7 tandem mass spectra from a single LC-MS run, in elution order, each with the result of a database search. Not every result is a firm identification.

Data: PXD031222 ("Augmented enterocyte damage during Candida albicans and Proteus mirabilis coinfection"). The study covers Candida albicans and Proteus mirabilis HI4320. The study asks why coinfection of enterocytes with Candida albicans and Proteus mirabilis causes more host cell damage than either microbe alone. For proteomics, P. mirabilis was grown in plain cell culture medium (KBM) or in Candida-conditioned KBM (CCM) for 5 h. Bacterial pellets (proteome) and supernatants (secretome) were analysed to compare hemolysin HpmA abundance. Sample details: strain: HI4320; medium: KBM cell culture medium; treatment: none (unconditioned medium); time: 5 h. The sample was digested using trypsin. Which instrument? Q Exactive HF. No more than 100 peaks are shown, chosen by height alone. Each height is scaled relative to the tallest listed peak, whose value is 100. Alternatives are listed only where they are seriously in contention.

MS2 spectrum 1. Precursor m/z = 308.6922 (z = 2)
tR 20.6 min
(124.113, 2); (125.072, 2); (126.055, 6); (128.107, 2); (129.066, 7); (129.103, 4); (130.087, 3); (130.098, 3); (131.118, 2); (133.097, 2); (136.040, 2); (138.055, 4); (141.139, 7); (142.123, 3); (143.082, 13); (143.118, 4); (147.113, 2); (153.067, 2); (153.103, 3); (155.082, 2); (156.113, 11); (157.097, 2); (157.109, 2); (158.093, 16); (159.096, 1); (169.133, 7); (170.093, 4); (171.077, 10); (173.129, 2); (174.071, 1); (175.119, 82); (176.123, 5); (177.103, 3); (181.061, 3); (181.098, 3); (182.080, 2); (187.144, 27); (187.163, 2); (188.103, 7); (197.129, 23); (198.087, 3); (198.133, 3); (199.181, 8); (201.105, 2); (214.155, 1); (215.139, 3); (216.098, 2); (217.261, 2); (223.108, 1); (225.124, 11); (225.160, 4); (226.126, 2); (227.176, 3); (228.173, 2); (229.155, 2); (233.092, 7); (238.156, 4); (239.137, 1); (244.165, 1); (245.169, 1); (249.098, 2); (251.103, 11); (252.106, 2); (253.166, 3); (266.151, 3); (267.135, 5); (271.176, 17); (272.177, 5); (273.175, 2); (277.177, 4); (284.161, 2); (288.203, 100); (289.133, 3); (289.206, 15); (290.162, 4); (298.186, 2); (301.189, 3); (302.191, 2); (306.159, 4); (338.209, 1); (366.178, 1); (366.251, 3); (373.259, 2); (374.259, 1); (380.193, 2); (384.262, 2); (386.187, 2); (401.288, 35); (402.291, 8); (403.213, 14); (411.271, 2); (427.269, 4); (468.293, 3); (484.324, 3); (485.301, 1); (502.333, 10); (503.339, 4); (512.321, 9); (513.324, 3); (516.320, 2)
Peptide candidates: unassigned

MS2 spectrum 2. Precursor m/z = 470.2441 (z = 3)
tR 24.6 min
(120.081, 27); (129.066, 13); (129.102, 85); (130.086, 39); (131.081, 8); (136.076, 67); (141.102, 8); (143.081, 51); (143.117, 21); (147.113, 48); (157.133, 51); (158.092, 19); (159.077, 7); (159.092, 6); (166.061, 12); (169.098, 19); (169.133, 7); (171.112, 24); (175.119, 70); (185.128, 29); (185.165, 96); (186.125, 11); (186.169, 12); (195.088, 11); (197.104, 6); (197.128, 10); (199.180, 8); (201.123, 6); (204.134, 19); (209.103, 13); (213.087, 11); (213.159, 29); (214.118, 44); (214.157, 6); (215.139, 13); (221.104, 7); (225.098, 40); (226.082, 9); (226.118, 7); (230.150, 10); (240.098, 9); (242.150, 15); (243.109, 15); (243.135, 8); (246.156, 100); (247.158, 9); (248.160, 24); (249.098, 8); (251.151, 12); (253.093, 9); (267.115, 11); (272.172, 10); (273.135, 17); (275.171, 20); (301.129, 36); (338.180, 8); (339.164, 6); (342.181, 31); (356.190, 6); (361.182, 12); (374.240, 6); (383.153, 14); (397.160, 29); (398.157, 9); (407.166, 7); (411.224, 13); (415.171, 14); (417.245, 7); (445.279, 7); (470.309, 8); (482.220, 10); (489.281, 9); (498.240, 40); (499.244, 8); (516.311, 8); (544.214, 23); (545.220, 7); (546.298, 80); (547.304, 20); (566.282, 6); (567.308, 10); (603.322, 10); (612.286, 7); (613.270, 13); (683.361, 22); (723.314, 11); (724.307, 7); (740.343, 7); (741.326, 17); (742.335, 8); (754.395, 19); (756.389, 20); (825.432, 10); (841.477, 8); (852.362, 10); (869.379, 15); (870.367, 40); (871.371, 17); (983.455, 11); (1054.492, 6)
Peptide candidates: not identified

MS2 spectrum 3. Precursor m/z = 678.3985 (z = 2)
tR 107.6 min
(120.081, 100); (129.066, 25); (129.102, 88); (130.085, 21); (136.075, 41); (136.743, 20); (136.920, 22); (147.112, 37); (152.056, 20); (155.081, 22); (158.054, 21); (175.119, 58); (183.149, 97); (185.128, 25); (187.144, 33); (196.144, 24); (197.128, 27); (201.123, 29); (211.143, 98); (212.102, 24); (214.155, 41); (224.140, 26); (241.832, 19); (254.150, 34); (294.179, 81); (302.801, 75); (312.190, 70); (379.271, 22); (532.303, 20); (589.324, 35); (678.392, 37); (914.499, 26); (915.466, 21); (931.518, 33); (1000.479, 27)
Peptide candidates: none found

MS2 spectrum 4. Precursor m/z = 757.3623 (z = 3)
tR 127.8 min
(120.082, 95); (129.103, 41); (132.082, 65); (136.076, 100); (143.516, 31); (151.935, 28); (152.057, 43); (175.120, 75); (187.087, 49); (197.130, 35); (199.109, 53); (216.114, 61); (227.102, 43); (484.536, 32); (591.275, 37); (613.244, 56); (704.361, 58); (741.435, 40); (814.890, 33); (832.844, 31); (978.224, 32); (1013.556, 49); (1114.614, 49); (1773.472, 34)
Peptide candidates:
#1 GWPEGEAEHYTPVLLESAER (prob. 90%)
Calculated mass: 2269.0651 Da
Share of listed intensity explained: 37%
Source protein: Acetyltransferase (PMI2498, B4EWW6)
Species: Proteus mirabilis
Peak identities:
136.076,immonium Y
175.120,y(1)
216.114,a(2)
591.275,y(5)
613.244,int(PEGEAE)
704.361,y(6)
1114.614,y(10)

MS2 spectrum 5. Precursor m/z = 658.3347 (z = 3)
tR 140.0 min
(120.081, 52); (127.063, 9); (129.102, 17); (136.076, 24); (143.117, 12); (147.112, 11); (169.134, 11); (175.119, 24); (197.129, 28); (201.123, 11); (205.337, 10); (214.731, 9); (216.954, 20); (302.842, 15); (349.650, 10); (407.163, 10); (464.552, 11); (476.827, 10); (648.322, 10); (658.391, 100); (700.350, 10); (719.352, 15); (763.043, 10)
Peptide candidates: no peptide assigned

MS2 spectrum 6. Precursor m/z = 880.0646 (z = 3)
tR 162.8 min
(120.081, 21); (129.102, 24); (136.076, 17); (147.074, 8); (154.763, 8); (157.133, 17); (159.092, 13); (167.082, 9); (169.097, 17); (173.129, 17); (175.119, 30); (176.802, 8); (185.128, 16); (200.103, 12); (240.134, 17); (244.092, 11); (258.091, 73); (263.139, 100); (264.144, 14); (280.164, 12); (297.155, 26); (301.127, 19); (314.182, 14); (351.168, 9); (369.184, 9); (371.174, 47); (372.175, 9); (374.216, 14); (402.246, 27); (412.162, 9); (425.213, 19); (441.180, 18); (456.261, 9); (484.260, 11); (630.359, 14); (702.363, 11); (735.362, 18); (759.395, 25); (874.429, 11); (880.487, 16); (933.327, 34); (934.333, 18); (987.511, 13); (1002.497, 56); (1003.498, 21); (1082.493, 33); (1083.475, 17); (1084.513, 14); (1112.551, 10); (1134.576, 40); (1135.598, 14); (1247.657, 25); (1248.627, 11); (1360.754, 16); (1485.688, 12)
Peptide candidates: unknown

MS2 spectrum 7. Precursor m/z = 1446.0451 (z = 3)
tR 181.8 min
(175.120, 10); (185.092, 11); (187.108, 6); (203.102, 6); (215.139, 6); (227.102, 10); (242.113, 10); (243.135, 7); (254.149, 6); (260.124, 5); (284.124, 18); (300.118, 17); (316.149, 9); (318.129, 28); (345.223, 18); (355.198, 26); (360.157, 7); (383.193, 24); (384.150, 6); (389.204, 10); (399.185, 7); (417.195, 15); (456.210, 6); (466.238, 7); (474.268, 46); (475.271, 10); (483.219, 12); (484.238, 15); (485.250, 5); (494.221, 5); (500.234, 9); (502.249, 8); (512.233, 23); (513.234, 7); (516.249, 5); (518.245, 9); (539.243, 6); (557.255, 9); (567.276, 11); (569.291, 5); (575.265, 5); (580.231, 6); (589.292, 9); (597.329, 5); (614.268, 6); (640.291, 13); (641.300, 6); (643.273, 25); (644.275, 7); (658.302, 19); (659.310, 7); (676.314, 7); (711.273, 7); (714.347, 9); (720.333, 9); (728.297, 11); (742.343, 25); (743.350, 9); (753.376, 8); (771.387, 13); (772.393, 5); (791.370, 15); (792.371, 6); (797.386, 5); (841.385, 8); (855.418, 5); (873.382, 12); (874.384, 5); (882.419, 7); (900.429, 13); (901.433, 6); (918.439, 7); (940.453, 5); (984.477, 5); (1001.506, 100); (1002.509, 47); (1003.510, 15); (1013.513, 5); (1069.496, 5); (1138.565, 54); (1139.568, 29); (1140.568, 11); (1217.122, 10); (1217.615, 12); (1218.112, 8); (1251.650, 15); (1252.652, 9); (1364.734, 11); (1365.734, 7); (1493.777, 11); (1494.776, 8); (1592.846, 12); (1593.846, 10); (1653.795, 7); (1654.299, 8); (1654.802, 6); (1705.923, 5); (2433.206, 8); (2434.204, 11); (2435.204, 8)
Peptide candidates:
#1 TTDVTGTIELPEGVEMVMPGDNVNMIVELIHPIAMDEGLR (prob. 99%)
Calculated mass: 4335.1147 Da
Share of listed intensity explained: 76%
Source protein: Elongation factor Tu (tufB, B4F1I0)
Species: Proteus mirabilis
Peak identities:
175.120,y(1)
185.092,b(2)-H2O
203.102,b(2)
215.139,int(TI)
227.102,int(PE)
242.113,int(TGT-H2O)
243.135,int(IE)
260.124,int(TGT)
284.124,int(PEG)
300.118,b(3)-H2O
316.149,int(TDV)
318.129,b(3)
345.223,y(3)
360.157,int(VEM)
383.193,int(PEGV)
384.150,int(PGDN)
389.204,a(4)
399.185,b(4)-H2O
417.195,b(4)
474.268,y(4)
475.271,y(4) isotope
483.219,int(PGDNV)
500.234,b(5)-H2O
512.233,int(PEGVE)
513.234,int(PEGVE) isotope
518.245,b(5)
557.255,b(6)-H2O
575.265,b(6)
589.292,y(5)
643.273,int(PEGVEM)
644.275,int(PEGVEM) isotope
658.302,b(7)-H2O
659.310,b(7)-H2O isotope
676.314,b(7)
720.333,y(6)
771.387,b(8)-H2O
772.393,b(8)-H2O isotope
791.370,y(7)
792.371,y(7) isotope
900.429,b(9)-H2O
901.433,b(9)-H2O isotope
918.439,b(9)
984.477,y(9)-NH3
1001.506,y(9)
1002.509,y(9) isotope
1003.510,y(9) 2nd isotope
1013.513,b(10)-H2O
1138.565,y(10)
1139.568,y(10) isotope
1140.568,y(10) 2nd isotope
1217.122,y(22)^2
1217.615,y(22)^2 isotope
1218.112,y(22)^2 2nd isotope
1251.650,y(11)
1252.652,y(11) isotope
1364.734,y(12)
1365.734,y(12) isotope
1493.777,y(13)
1494.776,y(13) isotope
1592.846,y(14)
1593.846,y(14) isotope
1705.923,y(15)
2433.206,y(22)
2434.204,y(22) isotope
2435.204,y(22) 2nd isotope